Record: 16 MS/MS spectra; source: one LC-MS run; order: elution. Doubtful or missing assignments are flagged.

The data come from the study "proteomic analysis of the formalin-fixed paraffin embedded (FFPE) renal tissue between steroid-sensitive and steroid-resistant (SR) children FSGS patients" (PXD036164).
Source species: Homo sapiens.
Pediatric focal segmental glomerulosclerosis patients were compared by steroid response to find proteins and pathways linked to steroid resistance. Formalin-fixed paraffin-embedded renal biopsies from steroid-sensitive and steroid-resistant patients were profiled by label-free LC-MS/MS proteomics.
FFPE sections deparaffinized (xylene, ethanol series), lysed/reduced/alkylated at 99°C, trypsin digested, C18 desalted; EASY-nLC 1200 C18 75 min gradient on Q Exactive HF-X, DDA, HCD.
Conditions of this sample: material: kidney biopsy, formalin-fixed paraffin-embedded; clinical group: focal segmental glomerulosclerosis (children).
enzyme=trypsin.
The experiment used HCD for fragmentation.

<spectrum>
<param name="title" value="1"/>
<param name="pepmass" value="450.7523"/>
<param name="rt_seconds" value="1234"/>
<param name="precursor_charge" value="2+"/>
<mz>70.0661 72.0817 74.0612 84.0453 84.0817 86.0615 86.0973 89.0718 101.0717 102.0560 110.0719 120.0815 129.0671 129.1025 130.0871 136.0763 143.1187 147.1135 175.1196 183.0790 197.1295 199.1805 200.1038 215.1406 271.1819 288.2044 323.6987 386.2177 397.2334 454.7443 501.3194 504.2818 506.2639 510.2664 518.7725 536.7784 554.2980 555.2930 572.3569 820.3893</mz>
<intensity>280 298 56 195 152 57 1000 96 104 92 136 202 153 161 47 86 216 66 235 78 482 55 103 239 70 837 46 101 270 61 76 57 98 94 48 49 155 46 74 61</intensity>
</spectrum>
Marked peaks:
- y1 +R, 175.1196
- y2 +L, 288.2044
- y5 +AAA, 501.3194
- y6 +A, 572.3569
- y2-NH3, 271.1819
- b2-H2O, 183.0790
- a1, 102.0560
- Imm-T, 74.0612
- Imm-Q-NH3, 84.0453
- Imm-L/I, 86.0973
- Imm-Q, 101.0717
Rank 1: [+27.9949]-TAQAAAALR
Match probability: 85%
PTMs: formylation on the N-terminus

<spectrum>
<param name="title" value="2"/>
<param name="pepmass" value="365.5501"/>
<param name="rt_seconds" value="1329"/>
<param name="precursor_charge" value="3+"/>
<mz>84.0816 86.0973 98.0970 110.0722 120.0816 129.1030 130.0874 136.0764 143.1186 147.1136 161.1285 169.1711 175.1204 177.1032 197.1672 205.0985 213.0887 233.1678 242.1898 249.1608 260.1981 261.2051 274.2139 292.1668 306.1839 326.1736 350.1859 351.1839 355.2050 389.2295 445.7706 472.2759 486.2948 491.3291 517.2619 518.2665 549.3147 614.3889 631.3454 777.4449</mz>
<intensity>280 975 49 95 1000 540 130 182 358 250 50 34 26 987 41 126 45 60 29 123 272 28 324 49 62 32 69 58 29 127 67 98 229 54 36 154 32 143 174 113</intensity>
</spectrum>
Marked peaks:
- y1 +K, 147.1136
- y2 +L, 260.1981
- y4 +PD, 472.2759
- y5 +K[+14.0157], 614.3889
- y6 +Y, 777.4449
- y6++, 389.2295
- y7++ +I, 445.7706
- b2 +GF, 205.0985
- y1-H2O, 129.1030
- y1-NH3, 130.0874
- a2, 177.1032
- internal PD, 213.0887
- internal YK[+14.0157], 306.1839
- internal PDL, 326.1736
- Imm-K-NH3, 84.0816
- Imm-L/I, 86.0973
- Imm-F, 120.0816
- Imm-Y, 136.0764
Rank 1: GFIYK[+14.0157]PDLK
Match probability: 50%
Runners-up: GFIYKPD[+14.0157]LK (35%)
The site of the modification is ambiguous.

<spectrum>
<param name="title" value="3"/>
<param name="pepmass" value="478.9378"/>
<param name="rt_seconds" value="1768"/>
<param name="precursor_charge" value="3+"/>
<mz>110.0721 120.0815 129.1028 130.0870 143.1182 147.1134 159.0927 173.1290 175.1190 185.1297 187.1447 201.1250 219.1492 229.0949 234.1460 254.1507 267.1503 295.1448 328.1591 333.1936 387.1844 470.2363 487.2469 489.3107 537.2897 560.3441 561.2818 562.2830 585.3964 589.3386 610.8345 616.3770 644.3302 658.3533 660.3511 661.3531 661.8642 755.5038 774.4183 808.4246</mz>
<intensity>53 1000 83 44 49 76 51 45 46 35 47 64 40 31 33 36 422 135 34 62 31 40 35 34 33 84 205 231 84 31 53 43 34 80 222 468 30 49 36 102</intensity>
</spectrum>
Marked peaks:
- y1 +K, 147.1134
- y9++, 537.2897
- y10++ +F, 610.8345
- y11++ +T, 661.3531
- y1-H2O, 129.1028
- y1-NH3, 130.0870
- a2, 187.1447
- Imm-F, 120.0815
Rank 1: LTFAQLK[+14.0157]EEVDK
Match probability: 20%
Runners-up: LTFAQLKEE[+14.0157]VDK (5%); LTFAQLKE[+14.0157]EVDK (5%); LTFAQLKEEVD[+14.0157]K (5%)
The site of the modification is ambiguous.

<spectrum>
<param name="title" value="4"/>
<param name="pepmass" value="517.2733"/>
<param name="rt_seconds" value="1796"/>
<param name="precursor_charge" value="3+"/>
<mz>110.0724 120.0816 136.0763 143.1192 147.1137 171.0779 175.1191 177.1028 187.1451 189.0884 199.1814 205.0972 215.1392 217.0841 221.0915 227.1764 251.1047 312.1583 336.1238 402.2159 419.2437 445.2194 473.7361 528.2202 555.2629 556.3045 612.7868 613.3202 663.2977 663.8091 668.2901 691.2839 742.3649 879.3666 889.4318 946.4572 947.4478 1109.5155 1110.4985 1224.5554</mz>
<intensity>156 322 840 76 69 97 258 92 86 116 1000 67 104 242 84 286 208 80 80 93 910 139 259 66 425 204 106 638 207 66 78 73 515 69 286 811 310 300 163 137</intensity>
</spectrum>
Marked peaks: nothing assigned
Rank 1: unknown

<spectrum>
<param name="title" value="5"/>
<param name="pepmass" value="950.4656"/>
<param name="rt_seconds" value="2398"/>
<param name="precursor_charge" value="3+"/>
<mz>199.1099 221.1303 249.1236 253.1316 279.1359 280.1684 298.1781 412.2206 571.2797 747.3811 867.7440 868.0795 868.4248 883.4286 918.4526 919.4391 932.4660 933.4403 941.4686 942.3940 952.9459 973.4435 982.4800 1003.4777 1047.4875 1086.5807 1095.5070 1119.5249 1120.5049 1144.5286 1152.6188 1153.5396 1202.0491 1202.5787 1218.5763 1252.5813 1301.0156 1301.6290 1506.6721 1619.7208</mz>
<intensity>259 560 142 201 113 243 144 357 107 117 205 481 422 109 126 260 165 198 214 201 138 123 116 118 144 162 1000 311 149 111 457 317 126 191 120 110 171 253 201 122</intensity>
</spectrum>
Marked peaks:
- y6, 747.3811
- y8 +GD, 919.4391
- y10 +AE, 1119.5249
- y11 +V, 1218.5763
- y13 +C[+57.0215]Q, 1506.6721
- y17++, 952.9459
- y18++ +T, 1003.4777
- y20++ +PS, 1095.5070
- y22++ +VN, 1202.0491
- y23++ +T, 1252.5813
- y24+++ +P, 867.7440
- b2 +TF, 249.1236
- a2, 221.1303
- internal PTVN, 412.2206
- y24+++ iso1, 868.0795
Rank 1: TFPTVNPSTGEVIC[+57.0215]QVAEGDK[+14.0157]EDVDK
Match probability: 20%
Runners-up: TFPTVNPSTGEVIC[+57.0215]QVAEGDKE[+14.0157]DVDK (5%); TFPTVNPSTGEVIC[+57.0215]QVAEGDKED[+14.0157]VDK (5%); TFPTVNPSTGEVIC[+57.0215]QVAEGDKEDVD[+14.0157]K (5%)
The site of the modification is ambiguous.

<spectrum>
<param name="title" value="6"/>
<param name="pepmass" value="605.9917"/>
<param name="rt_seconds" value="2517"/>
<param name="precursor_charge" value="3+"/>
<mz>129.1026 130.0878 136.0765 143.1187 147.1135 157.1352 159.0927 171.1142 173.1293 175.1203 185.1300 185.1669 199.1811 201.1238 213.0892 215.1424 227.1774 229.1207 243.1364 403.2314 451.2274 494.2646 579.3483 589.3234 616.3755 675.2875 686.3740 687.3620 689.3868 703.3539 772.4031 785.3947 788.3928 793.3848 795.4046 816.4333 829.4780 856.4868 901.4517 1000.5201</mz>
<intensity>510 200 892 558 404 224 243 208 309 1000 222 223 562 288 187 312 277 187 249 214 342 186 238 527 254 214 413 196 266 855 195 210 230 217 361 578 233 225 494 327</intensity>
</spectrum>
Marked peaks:
- y1 +R, 175.1203
- y3 +LD, 403.2314
- y5 +NW, 703.3539
- y6 +I, 816.4333
- y12++, 795.4046
- b2 +IL, 227.1774
- b6, 772.4031
- b7 +E, 901.4517
- b7++, 451.2274
- b8 +V, 1000.5201
- a2, 199.1811
- Imm-W, 159.0927
Rank 1: ILDK[+14.0157]C[+57.0215]QEVINWLDR
Match probability: 65%
Runners-up: ILD[+14.0157]KC[+57.0215]QEVINWLDR (20%)
The site of the modification is ambiguous.

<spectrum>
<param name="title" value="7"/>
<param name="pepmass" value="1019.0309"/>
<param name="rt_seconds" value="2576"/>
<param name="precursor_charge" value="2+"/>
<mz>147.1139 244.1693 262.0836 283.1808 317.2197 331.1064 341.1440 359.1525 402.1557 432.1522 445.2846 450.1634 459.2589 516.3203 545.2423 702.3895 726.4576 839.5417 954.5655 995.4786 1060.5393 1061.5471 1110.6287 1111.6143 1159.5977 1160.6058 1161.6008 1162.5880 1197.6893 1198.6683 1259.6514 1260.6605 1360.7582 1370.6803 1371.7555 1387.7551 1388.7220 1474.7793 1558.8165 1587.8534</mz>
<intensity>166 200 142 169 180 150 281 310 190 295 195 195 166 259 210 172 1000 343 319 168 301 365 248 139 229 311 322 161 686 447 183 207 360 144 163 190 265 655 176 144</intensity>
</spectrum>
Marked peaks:
- y1 +K, 147.1139
- y3 +GI, 317.2197
- y4 +Q, 445.2846
- y5 +A, 516.3203
- y7 +PL, 726.4576
- y8 +L, 839.5417
- y9 +D, 954.5655
- y11 +SK[+27.9949], 1197.6893
- y12 +Y, 1360.7582
- y13 +N, 1474.7793
- b4, 450.1634
- b3-H2O, 331.1064
- b4-H2O, 432.1522
- b5-H2O, 545.2423
Rank 1: STC[+57.0215]TINYSK[+27.9949]DLPLAQGIK
Match probability: 90%
PTMs: carbamidomethylation on C3 and formylation on K9

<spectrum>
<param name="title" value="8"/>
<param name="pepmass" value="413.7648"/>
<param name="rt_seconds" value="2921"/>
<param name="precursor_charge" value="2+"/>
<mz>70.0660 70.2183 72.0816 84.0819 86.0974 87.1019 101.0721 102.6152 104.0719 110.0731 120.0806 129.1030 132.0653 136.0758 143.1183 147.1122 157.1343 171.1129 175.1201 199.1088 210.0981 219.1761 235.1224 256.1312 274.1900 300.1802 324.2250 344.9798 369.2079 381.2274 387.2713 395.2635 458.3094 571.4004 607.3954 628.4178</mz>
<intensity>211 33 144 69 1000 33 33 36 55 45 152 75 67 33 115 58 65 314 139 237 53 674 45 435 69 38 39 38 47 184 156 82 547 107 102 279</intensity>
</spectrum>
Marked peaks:
- y1 +R, 175.1201
- y2 +V, 274.1900
- y3 +I, 387.2713
- y4 +A, 458.3094
- y5 +L, 571.4004
- y6 +G, 628.4178
- b2 +[+27.9949]-GI, 199.1088
- b3 +G, 256.1312
- b4 +L, 369.2079
- a2, 171.1129
- Imm-V, 72.0816
- Imm-L/I, 86.0974
- Imm-L/I iso1, 87.1019
Rank 1: [+27.9949]-GIGLAIVR
Match probability: 90%
PTMs: formylation on the N-terminus

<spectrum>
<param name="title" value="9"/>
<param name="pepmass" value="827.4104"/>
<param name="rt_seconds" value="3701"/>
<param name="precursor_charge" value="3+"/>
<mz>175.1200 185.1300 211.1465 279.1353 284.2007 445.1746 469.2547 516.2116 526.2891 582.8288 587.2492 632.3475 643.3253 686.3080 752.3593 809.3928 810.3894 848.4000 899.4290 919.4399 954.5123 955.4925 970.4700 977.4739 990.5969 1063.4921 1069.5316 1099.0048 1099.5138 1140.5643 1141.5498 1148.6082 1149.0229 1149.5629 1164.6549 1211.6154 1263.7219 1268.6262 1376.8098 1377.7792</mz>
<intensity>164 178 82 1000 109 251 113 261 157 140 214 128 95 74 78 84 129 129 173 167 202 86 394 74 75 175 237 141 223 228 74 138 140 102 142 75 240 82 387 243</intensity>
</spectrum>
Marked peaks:
- y1 +R, 175.1200
- y7, 848.4000
- y8 +A, 919.4399
- y17++, 977.4739
- y19++ +GD, 1063.4921
- y20++ +A, 1099.0048
- b2 +AI, 185.1300
- b3 +V, 284.2007
- y20++ iso1, 1099.5138
Rank 1: AIVAGDEVIQEVDTVASEC[+57.0215]PSLR and a sodium ion in place of a proton (+21.982 Da), position not fixed by the fragments
Match probability: 40%

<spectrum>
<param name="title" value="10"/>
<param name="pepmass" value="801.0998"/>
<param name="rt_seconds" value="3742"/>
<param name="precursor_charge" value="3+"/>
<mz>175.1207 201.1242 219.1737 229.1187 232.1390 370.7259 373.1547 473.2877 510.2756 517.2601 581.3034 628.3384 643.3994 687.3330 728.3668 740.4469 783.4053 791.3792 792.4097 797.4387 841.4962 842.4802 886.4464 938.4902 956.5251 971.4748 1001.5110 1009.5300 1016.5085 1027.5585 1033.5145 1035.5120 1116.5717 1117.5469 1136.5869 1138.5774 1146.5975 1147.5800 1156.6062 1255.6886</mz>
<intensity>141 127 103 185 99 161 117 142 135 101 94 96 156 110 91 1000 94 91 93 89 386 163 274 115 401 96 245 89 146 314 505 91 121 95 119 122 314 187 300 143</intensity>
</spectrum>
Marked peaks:
- y1 +R, 175.1207
- y2 +G, 232.1390
- y4 +QI, 473.2877
- y6 +GI, 643.3994
- y7 +P, 740.4469
- y7++, 370.7259
- y8 +T, 841.4962
- y9 +D, 956.5251
- y10 +A, 1027.5585
- y11 +E, 1156.6062
- y12 +V, 1255.6886
- y12++, 628.3384
- b5, 510.2756
- b6 +A, 581.3034
- b7 +F, 728.3668
- b9 +TG, 886.4464
- b10 +F, 1033.5145
- b10++, 517.2601
- b11 +I, 1146.5975
- y9-H2O, 938.4902
- y10-H2O, 1009.5300
- y11-H2O, 1138.5774
- b10-NH3, 1016.5085
- internal VE-CO, 201.1242
- internal VE, 229.1187
Rank 1: [+27.9949]-APANKAFTGFIVEADTPGIQIGR
Match probability: 75%
Runners-up: APANK[+27.9949]AFTGFIVEADTPGIQIGR (10%)
The site of the modification is ambiguous.

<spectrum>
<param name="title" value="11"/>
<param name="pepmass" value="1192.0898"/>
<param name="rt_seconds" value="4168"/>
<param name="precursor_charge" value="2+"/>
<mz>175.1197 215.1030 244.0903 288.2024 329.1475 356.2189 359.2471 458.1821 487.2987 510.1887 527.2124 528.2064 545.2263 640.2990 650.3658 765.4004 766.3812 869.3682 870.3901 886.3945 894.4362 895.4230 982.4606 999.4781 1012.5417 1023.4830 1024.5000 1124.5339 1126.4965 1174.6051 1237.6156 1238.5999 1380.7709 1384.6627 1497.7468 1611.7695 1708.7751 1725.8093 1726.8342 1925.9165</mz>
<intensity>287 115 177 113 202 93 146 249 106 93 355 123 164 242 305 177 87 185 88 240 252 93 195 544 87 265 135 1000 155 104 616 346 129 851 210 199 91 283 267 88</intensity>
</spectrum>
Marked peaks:
- y1 +R, 175.1197
- y2 +L, 288.2024
- y3 +A, 359.2471
- y4 +Q, 487.2987
- y5 +Y, 650.3658
- y6 +D, 765.4004
- y7 +E, 894.4362
- y8 +E, 1023.4830
- y9 +T, 1124.5339
- y10 +I, 1237.6156
- y11 +F, 1384.6627
- y12 +L, 1497.7468
- y13 +N, 1611.7695
- b2 +[+27.9949]-SV, 215.1030
- b3 +N, 329.1475
- b4 +E, 458.1821
- b5 +S, 545.2263
- b8 +LNN, 886.3945
- b9 +L, 999.4781
- b5-H2O, 527.2124
- b6-H2O, 640.2990
- b8-NH3, 869.3682
- b9-NH3, 982.4606
Rank 1: [+27.9949]-SVNESLNNLFITEEDYQALR
Match probability: 85%
PTMs: formylation on the N-terminus

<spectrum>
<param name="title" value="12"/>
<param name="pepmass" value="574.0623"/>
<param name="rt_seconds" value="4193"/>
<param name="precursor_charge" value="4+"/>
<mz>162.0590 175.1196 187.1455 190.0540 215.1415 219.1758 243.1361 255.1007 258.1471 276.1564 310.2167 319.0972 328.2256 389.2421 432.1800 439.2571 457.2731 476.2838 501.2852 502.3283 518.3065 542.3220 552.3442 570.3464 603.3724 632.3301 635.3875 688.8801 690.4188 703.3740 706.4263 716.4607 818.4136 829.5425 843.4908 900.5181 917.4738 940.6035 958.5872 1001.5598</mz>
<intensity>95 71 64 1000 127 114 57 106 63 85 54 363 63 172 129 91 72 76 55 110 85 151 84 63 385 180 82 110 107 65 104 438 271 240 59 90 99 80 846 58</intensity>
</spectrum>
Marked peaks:
- y1 +R, 175.1196
- y5, 635.3875
- y6 +A, 706.4263
- y7 +H, 843.4908
- y8 +G, 900.5181
- y9 +T, 1001.5598
- y9++, 501.2852
- y11++ +DF, 632.3301
- y12++ +I, 688.8801
- b4, 518.3065
- b6 +GQ, 703.3740
- b7 +D, 818.4136
- b8 +V, 917.4738
Rank 1: K[+14.0157]FDLGQDVIDFTGHALALYR
Match probability: 65%
Runners-up: KFD[+14.0157]LGQDVIDFTGHALALYR (20%)
The site of the modification is ambiguous.

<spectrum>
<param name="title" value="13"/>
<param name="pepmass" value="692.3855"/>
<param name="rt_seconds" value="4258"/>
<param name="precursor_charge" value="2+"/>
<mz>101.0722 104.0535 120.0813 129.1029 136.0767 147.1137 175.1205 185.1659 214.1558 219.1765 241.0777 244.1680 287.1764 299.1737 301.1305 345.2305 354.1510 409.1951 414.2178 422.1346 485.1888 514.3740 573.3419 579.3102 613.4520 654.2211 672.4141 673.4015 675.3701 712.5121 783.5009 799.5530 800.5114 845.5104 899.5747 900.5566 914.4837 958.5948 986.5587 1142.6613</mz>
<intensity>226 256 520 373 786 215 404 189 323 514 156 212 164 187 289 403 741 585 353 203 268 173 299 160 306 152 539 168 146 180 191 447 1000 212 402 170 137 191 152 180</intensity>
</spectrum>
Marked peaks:
- y1 +R, 175.1205
- y3 +AV, 345.2305
- y5 +LD, 573.3419
- y6 +V, 672.4141
- y7 +K, 800.5114
- y8 +V, 899.5747
- b3 +C[+39.9949]PL, 354.1510
- b4 +M, 485.1888
- Imm-M, 104.0535
Rank 1: C[+39.9949]PLMVKVLDAVR
Match probability: 70%

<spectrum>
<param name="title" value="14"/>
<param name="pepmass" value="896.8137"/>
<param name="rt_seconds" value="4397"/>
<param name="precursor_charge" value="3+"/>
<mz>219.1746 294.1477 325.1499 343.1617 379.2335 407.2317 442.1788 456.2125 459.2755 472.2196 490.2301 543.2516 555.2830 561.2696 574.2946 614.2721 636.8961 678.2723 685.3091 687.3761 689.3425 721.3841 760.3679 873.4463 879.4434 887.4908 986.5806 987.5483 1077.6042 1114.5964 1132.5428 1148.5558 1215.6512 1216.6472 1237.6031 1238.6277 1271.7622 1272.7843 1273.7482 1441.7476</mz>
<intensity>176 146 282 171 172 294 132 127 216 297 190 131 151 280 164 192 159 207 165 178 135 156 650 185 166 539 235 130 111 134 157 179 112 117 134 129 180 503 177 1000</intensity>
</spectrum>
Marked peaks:
- y4, 459.2755
- y5 +D, 574.2946
- y6 +L, 687.3761
- y8 +SL, 887.4908
- y9 +V, 986.5806
- y11 +TQ, 1215.6512
- y13 +PE, 1441.7476
- y13++, 721.3841
- b4, 343.1617
- b5 +F, 490.2301
- b6 +A, 561.2696
- b8 +QA, 760.3679
- b9 +L, 873.4463
- b11 +QF, 1148.5558
- b4-H2O, 325.1499
- b5-H2O, 472.2196
- b6-H2O, 543.2516
- internal PETQ, 456.2125
- y11 iso1, 1216.6472
Rank 1: ST[-18.0106]ATFAQALQFVPETQVSLLDNGLR
Match probability: 35%
Runners-up: STAT[-18.0106]FAQALQFVPETQVSLLDNGLR (35%); S[-18.0106]TATFAQALQFVPETQVSLLDNGLR (15%)
The site of the modification is ambiguous.

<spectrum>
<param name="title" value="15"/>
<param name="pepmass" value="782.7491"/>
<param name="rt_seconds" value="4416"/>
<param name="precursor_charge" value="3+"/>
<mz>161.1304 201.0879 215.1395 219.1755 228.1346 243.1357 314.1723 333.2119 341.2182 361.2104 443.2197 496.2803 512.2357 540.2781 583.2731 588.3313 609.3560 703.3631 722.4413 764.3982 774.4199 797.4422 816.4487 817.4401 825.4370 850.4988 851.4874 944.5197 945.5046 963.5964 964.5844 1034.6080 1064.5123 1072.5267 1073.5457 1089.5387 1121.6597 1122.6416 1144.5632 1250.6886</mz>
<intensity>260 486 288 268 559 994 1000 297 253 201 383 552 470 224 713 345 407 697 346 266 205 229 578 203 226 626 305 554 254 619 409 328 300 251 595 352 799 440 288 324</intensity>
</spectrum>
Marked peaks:
- y1 +K[+14.0157], 161.1304
- y3 +AE, 361.2104
- y5 +NI, 588.3313
- y6 +D, 703.3631
- y7 +L, 816.4487
- y8 +Q, 944.5197
- y9 +E, 1073.5457
- y10 +A, 1144.5632
- b2 +LN, 228.1346
- b3 +L, 341.2182
- b7, 797.4422
- b9 +YE, 1089.5387
- b9-NH3, 1072.5267
- internal ELA, 314.1723
Rank 1: LNLLDLDYELAEQLDNIAEK[+14.0157]
Match probability: 55%
Runners-up: LNLLDLDYELAEQLDNIAE[+14.0157]K (30%)
The site of the modification is ambiguous.

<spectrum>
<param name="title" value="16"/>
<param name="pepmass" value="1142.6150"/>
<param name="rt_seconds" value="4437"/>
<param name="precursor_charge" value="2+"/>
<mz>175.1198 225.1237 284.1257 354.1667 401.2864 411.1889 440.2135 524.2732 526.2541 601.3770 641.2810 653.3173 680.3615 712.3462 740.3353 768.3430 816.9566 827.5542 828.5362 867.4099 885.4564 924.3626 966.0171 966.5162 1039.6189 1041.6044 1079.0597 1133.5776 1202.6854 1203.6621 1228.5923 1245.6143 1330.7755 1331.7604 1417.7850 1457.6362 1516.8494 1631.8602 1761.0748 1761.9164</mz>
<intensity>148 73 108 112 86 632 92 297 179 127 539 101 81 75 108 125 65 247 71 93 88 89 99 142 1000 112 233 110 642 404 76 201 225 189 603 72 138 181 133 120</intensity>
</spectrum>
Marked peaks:
- y1 +R, 175.1198
- y3 +LL, 401.2864
- y5 +AE, 601.3770
- y9, 1039.6189
- y10 +Y, 1202.6854
- y11 +K, 1330.7755
- y17++, 966.0171
- b2 +[+27.9949]-VP, 225.1237
- b3 +E, 354.1667
- b4 +G, 411.1889
- b5 +L, 524.2732
- b6 +E, 653.3173
- b7 +D, 768.3430
- b8 +V, 867.4099
- b11 +SKY, 1245.6143
- b11-NH3, 1228.5923
- internal PEG, 284.1257
- internal PEGLE, 526.2541
- internal PEGLED, 641.2810
- y17++ iso1, 966.5162
Rank 1: [+27.9949]-VPEGLEDVSKYPDLIAELLR
Match probability: 90%
PTMs: formylation on the N-terminus